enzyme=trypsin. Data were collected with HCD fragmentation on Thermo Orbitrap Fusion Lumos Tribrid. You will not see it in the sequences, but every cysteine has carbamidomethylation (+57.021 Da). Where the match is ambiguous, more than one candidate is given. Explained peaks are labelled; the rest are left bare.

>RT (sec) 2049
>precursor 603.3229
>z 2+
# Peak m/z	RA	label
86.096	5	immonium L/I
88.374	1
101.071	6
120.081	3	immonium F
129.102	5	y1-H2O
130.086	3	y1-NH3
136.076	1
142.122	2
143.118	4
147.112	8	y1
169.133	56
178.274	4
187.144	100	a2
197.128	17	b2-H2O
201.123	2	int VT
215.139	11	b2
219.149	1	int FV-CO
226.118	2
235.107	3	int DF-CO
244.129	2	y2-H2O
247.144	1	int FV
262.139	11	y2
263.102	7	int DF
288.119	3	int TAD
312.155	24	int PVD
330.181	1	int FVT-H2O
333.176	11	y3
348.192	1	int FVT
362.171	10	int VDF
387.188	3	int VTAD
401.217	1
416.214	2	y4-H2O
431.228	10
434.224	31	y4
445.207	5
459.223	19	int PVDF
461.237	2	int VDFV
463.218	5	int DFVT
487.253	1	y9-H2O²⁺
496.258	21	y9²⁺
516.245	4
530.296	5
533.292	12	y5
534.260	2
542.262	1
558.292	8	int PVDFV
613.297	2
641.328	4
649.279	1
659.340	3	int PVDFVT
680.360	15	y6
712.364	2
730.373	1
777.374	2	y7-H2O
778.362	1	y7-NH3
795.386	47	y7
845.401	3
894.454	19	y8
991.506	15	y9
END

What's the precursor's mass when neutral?
The calculation (m/z − 1.00728) × 2 returns 1204.631 Da.

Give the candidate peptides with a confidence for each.
TLPVDFVTADK
How sure: 99%
Not ruled out: nothing close

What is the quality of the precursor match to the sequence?
That is an error of -2.2 ppm, since the calculated m/z is 603.3243.

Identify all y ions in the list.
y1, y2, y3, y4, y5, y6, y7, y8 and y9.

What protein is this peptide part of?
Phosphoglycerate kinase 1 (PGK1, P00558), residues 281 to 291.

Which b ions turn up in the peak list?
b2.